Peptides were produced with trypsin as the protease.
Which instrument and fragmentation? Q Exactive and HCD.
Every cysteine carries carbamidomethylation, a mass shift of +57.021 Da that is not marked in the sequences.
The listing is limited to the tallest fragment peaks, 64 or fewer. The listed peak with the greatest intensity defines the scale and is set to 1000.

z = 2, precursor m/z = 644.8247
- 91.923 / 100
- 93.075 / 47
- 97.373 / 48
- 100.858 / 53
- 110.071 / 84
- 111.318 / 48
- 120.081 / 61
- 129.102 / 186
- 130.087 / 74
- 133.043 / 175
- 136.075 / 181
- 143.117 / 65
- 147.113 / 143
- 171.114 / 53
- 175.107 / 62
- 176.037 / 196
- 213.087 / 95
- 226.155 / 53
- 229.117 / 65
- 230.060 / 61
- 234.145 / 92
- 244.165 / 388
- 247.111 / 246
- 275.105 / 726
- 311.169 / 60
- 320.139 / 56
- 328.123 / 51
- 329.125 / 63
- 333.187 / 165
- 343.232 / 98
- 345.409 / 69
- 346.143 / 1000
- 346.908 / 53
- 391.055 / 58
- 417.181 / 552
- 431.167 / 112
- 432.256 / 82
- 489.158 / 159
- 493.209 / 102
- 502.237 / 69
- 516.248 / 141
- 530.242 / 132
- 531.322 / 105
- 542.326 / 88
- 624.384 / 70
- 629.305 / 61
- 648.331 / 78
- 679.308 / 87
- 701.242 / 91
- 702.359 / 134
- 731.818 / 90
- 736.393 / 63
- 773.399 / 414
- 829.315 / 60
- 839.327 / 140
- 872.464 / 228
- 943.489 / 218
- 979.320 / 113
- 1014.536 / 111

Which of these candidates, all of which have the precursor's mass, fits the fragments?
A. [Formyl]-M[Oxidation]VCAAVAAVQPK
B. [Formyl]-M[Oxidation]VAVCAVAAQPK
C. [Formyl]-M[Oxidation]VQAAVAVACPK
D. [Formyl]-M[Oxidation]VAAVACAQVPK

Answer: D
How many b and y ions does each candidate match? 6 for A, 7 for B, 5 for C and 13 for D.

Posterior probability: 0.90
What each peak is: 346.143 [b3+] | 275.105 [b2+] | 417.181 [b4+] | 773.399 [y7+] | 244.165 [y2+] | 247.111 [a2+] | 872.464 [y8+] | 176.037 [b1+] | 129.102 [y1-H2O+] | 133.043 [imm(C(cam))] | 147.113 [y1+] | 516.248 [b5+] | 702.359 [y6+] | 431.167 [internal ACAQ] | 1014.536 [y10+] | 343.232 [y3+] | 542.326 [y5+] | 130.087 [y1-NH3+] | 143.117 [internal VA-CO] | 226.155 [y2-H2O+] | 171.114 [internal VA]